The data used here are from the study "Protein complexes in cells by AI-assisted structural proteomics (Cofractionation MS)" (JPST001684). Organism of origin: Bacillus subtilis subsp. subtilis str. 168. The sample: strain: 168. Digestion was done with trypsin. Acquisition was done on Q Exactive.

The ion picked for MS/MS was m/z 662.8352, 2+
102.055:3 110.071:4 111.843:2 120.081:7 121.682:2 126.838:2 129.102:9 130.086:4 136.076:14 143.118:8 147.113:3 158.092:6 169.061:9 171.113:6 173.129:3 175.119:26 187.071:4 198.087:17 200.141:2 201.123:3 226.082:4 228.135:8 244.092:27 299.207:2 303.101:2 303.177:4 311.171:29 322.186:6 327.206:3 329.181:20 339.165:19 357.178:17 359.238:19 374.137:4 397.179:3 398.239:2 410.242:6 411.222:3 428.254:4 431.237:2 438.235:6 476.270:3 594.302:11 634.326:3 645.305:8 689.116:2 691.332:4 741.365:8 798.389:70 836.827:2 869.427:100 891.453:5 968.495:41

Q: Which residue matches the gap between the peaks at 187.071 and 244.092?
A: Here the gap is 57.021, a match for glycine (G) with its residue mass of 57.021.

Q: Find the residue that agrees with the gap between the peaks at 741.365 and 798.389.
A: The two peaks differ by 57.024; this matches glycine (G), residue mass 57.021.

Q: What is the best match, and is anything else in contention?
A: EGGLVAGFYQQR (0.99)

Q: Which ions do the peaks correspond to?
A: y1 (175.119), y2 (303.177), y3 (431.237), y4 (594.302), y5 (741.365), y6 (798.389), y7 (869.427), y8 (968.495), b2 (187.071), b3 (244.092), b4 (357.178), y1-NH3 (158.092), b2-H2O (169.061), b3-H2O (226.082), b4-H2O (339.165), b5-H2O (438.235), a1 (102.055), a4 (329.181), internal-GL-CO (143.118), internal-GL (171.113), internal-GGL (228.135), imm. F (120.081), imm. Y (136.076)

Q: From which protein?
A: 23S rRNA (uracil-C(5))-methyltransferase RlmCD (rlmCD, O31503), residues 145 to 156.

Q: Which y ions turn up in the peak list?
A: y1, y2, y3, y4, y5, y6, y7 and y8.

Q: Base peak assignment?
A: The peak at m/z 869.427 is y7: the last 7 residues (AGFYQQR), charge 1+.